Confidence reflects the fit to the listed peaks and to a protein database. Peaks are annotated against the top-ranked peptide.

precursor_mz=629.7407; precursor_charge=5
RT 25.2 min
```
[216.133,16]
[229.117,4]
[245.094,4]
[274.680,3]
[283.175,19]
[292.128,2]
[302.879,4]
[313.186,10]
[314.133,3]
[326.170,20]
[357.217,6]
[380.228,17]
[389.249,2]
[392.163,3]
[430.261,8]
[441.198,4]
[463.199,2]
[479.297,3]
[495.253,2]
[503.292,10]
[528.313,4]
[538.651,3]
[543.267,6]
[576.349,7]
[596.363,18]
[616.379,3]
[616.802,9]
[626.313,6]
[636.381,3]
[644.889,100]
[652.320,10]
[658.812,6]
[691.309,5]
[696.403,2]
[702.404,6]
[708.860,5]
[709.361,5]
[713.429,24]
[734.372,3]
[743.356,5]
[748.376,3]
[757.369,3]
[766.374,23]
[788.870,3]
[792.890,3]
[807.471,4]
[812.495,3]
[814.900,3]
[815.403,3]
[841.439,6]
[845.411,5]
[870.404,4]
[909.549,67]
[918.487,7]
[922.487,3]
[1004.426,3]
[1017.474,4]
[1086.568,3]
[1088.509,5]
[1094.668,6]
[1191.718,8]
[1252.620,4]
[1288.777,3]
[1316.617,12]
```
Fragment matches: 389.249 is y3 +ITR, 503.292 is y4 +N, 616.379 is y5 +L, 713.429 is y6 +P, 357.217 is y6++, 812.495 is y7 +V, 909.549 is y8 +P, 1094.668 is y10 +GK, 1191.718 is y11 +P, 596.363 is y11++, 1288.777 is y12 +P, 644.889 is y12++, 430.261 is y12+++, 702.404 is y13++ +D, 807.471 is y15++ +PI, 538.651 is y15+++, 216.133 is b2 +SK, 313.186 is b3 +P, 528.313 is b5 +SK, 841.439 is b8 +PSE, 543.267 is b10++ +PM[+15.9949], 616.802 is b11++ +F, 652.320 is b12++ +A, 708.860 is b13++ +L, 766.374 is b14++ +D, 814.900 is b15++ +P, 696.403 is y6-NH3, 636.381 is y12-NH3++, 757.369 is b14-H2O++, 229.117 is internal-LD, 245.094 is internal-PM[+15.9949], 283.175 is internal-PGK, 314.133 is internal-PSE, 326.170 is internal-LDP, 380.228 is internal-PPGK, 392.163 is internal-PM[+15.9949]F, 441.198 is internal-DPID, 463.199 is internal-PM[+15.9949]FA, 479.297 is internal-PGKPV, 576.349 is internal-PPGKPV, 626.313 is internal-PSKPSE, 691.309 is internal-PM[+15.9949]FALD, 709.361 is b13++ M+1, 815.403 is b15++ M+1
Possible identities:
1. SKPSKPSEPM[+15.9949]FALDPIDPPGKPVPLNITR (99%)
Mods: oxidation on M10 | Monoisotopic mass: 3143.6689 Da | Mass error: -0.6 ppm | Matched intensity: 85% | Bond coverage: 20 of 28 | Taxon: Mus musculus | Order not fixed by the main ion series: S1-K2, S4-K5, P6-E8, P9-M10, G20-K21, I27-R29

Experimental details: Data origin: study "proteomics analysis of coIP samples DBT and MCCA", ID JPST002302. This one is from Mus musculus. Sample details: genotype: wild type; treatment: anti-MCCA antibody pull-down. Digest: trypsin. Setup: Q Exactive, HCD.